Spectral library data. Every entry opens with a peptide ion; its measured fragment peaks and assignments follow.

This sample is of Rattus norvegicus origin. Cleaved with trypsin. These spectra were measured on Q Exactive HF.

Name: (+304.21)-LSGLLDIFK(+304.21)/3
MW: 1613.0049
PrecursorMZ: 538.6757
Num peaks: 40
110.0712 6
120.0807 47 Imm-F
136.0757 7
201.1233 17 internal-LD-CO
213.0867 9
226.1185 11
229.1183 12 internal-LD
230.1702 17
232.1770 6
233.1801 11
305.2146 22 intact tag
323.2249 8
348.2566 30
366.2677 6
388.2881 8
390.3038 7 a1
418.2985 38 b1
451.3200 77 y1
482.8158 6
505.3307 7 b2
522.3577 6
547.3410 8
562.3521 62 b3
598.3886 100 y2
647.4415 20 a4
675.3987 11
675.4370 84 b4
687.4366 12
705.4468 12
711.4719 9 y3
717.4470 7
788.5268 8 b5
818.5314 8
826.4995 9 y4
831.4201 6
903.5469 88 b6
965.6274 35
1189.7363 16
1242.6816 6
1402.8184 28
Confidence in the match: 0.99